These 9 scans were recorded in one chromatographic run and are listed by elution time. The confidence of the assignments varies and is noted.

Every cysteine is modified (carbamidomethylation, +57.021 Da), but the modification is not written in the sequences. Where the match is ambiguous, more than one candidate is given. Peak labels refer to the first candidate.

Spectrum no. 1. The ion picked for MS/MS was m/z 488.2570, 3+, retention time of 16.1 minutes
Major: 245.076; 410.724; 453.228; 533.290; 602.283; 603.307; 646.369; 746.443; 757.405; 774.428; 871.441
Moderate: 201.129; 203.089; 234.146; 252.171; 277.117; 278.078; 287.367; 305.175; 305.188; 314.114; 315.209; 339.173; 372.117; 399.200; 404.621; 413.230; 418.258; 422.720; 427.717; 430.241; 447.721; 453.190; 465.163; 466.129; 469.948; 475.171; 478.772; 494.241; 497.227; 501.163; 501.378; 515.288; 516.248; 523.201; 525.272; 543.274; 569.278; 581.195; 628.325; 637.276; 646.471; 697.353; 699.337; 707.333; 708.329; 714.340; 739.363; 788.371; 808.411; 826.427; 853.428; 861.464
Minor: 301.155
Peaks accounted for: none
First choice: no reliable match

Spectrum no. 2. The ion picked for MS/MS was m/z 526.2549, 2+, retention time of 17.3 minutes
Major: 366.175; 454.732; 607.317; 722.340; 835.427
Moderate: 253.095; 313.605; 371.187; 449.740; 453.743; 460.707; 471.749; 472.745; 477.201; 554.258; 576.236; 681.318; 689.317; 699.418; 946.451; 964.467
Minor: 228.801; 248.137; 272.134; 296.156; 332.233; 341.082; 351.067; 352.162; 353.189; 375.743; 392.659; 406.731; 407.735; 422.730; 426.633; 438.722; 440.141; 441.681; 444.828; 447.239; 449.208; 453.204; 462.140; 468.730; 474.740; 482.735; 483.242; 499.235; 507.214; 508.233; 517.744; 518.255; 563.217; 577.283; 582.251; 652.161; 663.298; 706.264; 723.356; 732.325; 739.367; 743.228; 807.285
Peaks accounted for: none
First choice: no peptide assigned

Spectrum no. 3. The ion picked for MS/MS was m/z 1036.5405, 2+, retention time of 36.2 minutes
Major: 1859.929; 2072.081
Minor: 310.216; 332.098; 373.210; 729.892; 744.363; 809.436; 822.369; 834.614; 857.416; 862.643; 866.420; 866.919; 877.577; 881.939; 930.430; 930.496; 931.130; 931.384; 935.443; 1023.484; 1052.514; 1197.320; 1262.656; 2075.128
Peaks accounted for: 310.216 = b3, 373.210 = y3, 809.436 = y7, 881.939 = y16^2, 1859.929 = y17, 2072.081 = precursor
First choice: VIPPPGQTEDTKPIPEPEK - weak, 60%

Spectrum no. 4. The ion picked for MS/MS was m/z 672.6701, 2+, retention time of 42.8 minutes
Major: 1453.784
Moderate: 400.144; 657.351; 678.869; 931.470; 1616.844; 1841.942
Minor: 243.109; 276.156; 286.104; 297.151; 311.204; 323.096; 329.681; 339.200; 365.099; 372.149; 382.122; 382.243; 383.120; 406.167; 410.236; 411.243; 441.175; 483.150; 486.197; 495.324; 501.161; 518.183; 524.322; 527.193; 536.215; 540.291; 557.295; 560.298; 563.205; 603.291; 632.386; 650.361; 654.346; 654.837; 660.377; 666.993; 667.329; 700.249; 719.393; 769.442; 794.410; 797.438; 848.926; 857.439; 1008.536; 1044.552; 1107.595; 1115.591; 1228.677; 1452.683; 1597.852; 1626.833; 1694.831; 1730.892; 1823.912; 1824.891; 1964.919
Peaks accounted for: none
First choice: unassigned

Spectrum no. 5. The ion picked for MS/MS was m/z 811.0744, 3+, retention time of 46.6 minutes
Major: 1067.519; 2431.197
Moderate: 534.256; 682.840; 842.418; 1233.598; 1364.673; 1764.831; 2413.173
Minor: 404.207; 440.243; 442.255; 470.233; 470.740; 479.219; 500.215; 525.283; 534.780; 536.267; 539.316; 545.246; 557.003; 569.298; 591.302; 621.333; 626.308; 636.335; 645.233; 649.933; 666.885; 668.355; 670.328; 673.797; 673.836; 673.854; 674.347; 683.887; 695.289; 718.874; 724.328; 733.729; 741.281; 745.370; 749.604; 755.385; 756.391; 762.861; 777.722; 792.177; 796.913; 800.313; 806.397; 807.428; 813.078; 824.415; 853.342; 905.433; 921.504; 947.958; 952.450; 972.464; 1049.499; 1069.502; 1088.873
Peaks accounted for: 440.243 = b4, 470.233 = y4, 534.256 = y10^2, 539.316 = b5, 569.298 = y5, 668.355 = b6, 673.836 = y13-18^2, 682.840 = y13^2, 755.385 = b7, 824.415 = b8-18, 842.418 = b8, 952.450 = y9-18, 1049.499 = y10-18, 1067.519 = b10, 1233.598 = b12-18, 1364.673 = y13, 2431.197 = precursor
First choice: TPIQVESSPQPSLPSGEQVEGHK - strong, 90%

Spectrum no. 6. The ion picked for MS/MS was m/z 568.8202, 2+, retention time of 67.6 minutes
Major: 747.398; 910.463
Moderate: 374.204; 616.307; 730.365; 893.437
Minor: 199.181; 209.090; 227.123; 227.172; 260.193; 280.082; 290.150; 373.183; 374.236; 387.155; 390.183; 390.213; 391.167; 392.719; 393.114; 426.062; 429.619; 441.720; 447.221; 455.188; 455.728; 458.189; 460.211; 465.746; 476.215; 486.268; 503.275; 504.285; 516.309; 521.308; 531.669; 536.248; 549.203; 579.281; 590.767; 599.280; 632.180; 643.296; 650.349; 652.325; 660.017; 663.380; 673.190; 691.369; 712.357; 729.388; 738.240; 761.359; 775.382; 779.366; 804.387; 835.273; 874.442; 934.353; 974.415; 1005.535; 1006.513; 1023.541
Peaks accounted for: none
First choice: none found

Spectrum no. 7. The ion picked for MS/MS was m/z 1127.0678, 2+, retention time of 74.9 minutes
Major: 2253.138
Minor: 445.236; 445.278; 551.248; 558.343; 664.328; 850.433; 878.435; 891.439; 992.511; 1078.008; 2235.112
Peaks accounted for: none
First choice: unknown

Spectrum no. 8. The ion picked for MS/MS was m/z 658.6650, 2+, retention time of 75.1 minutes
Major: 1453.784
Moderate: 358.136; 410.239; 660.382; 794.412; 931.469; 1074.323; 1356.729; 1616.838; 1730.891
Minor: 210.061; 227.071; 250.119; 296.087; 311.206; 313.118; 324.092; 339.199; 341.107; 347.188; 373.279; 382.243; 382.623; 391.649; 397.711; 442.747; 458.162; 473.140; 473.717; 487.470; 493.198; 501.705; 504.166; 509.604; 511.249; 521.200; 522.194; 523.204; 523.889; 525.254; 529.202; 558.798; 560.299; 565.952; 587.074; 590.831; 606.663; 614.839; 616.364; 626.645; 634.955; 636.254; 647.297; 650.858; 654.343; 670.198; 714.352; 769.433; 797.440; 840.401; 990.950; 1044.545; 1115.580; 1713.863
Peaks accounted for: none
First choice: no reliable match

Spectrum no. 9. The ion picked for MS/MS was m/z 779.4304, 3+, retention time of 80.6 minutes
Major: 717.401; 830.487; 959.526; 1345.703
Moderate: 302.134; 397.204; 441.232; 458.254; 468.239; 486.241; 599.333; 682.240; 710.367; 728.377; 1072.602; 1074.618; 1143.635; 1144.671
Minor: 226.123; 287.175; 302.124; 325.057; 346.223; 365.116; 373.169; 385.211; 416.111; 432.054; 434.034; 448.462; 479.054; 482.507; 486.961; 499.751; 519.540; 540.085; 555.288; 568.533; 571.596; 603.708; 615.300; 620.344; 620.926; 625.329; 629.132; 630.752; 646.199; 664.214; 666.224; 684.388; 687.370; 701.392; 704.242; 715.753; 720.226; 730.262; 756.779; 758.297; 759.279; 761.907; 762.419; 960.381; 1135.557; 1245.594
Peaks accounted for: none
First choice: no peptide assigned

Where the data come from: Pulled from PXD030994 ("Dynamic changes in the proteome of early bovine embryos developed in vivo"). The biological source of the sample is Bos taurus. Embryo pools lysed, reduced, alkylated and Trypsin/LysC digested with PreOmics iST kit; one embryo-equivalent (~300 ng) on Aurora C18 nanoLC column, 120 min gradient, timsTOF Pro DDA-PASEF; spectral counting quantification. Proteins were subjected to digestion with trypsin. Instrument = timsTOF Pro.